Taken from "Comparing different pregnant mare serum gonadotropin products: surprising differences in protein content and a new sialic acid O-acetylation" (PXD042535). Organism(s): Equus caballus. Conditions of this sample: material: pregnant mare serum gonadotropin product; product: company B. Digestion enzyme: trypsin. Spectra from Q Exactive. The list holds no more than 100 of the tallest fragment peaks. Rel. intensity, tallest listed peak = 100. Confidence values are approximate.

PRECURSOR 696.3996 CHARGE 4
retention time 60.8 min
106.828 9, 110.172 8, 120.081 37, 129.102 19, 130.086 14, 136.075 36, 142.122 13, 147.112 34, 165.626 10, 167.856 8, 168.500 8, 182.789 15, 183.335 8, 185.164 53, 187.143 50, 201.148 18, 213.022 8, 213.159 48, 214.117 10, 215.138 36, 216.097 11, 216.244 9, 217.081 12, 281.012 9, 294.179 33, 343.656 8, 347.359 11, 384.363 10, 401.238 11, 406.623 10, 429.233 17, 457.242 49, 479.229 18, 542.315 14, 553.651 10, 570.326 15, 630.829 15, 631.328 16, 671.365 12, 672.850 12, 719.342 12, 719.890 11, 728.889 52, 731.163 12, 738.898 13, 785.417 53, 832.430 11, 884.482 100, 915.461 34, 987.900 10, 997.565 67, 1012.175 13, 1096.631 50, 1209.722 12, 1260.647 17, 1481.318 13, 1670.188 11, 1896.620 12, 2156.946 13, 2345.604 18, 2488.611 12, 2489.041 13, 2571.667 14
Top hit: ITDVIPHGAINELTVLVLVNTIYFK, probability 0.99
Chemical formula: C131H212N30O36
Monoisotopic mass: 2781.5681 Da
Mass error: +0.4 ppm
Intensity explained: 68%
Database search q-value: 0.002
Protein: Antithrombin-III (SERPINC1, A0A9L0S3J2)
Position in protein: 292-316
Interpreted peaks: y7 884.482, y8 997.565, internal-VI-CO 185.164, y6 785.417, b14-H2O++ 728.889, a2 187.143, y9 1096.631, y3 457.242, internal-VI 213.159, imm. F 120.081, imm. Y 136.075, b2 215.138, y1 147.112, y2 294.179, y1-H2O 129.102, b12 1260.647, b4 429.233, b12++ isotope 631.328, b12++ 630.829, y4 570.326, y1-NH3 130.086, b5 542.315, y10 1209.722, internal-TD 217.081, y5 671.365, a4 401.238, internal-NT 216.097, internal-VN 214.117